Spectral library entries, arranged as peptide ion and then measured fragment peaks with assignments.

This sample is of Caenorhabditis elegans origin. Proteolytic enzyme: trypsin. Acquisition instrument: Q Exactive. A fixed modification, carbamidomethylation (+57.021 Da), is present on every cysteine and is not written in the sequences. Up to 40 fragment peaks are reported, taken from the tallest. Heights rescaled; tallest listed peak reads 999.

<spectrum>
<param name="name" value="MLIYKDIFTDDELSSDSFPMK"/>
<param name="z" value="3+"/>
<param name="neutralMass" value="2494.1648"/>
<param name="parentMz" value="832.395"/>
<mass_to_charge>172.1151 201.1067 204.1341 217.1367 229.0989 245.1315 278.1530 292.1652 332.1085 358.2164 375.2056 461.1532 520.2748 522.2751 609.3057 633.3624 724.3342 764.4046 773.4433 811.3652 824.4421 868.5004 877.4882 898.3964 926.0287 944.5081 1001.5339 1002.0344 1011.4798 1024.5548 1045.5638 1111.5239 1127.4861 1140.5217 1240.5842 1255.5417 1355.6404 1370.5514 1471.6255 1484.6899</mass_to_charge>
<y>117 69 119 587 76 532 97 65 92 171 929 60 61 160 189 69 170 121 101 400 72 88 147 999 104 113 122 180 335 151 69 115 125 65 122 71 101 64 63 150</y>
<ion>"" "int. PM-CO" "" "a2" "int. PM" "b2" "y2" "int. YK" "int. TDD" "b3" "y3" "int. TDDE" "int. IYKD" "y4" "y5" "" "y6" "b6" "" "y7" "" "" "b7" "y8" "" "" "" "" "y9" "b8" "" "" "" "y10" "" "y11" "b11" "" "y13" "b12"</ion>
</spectrum>
ID confidence: 0.99